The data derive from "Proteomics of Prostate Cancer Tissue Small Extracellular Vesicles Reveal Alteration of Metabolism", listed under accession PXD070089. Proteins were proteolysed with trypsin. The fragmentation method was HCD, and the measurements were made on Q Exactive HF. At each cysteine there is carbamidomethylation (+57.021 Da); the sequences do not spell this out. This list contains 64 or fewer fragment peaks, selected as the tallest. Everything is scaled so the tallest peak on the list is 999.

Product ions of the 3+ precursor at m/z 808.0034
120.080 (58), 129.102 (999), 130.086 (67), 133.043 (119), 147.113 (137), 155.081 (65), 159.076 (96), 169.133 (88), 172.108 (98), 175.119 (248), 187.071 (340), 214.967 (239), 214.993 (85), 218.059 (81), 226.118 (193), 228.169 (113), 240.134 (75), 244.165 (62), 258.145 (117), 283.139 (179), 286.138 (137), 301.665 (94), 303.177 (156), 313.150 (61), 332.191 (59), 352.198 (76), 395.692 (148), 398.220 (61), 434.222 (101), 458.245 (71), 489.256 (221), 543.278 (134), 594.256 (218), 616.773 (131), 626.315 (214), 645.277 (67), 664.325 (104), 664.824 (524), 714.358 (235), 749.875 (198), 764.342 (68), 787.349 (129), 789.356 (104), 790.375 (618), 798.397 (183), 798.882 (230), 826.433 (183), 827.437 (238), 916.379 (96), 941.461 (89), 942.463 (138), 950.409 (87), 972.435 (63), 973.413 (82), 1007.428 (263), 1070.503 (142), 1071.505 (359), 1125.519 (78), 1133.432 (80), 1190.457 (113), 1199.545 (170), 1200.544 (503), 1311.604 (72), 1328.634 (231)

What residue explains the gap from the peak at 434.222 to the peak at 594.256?
A residue mass of 160.031, that of cysteine (C) with carbamidomethylation, matches the observed gap of 160.034.

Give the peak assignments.
y1 147.113
y4 434.222
y5 594.256
y7 790.375
y7^2 395.692
y8 950.409
y9 1007.428
y11^2 616.773
y12^2 645.277
b3 226.118
b4 313.150
b9 787.349
b10 916.379
b11 973.413
b12 1133.432
b13 1190.457
y1-H2O 129.102
y1-NH3 130.086
y2-H2O 258.145
internal-GPQ 283.139
imm(C(cam)) 133.043

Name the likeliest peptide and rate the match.
APGSSLGCGEGCGPQGCPVCSAEK 0.99

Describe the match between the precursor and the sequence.
Compared with the calculated m/z (808.0012), the error amounts to +2.7 ppm.

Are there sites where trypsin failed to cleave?
There are none.

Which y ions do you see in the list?
y1, y4, y5, y7, y8, y9, y11 and y12.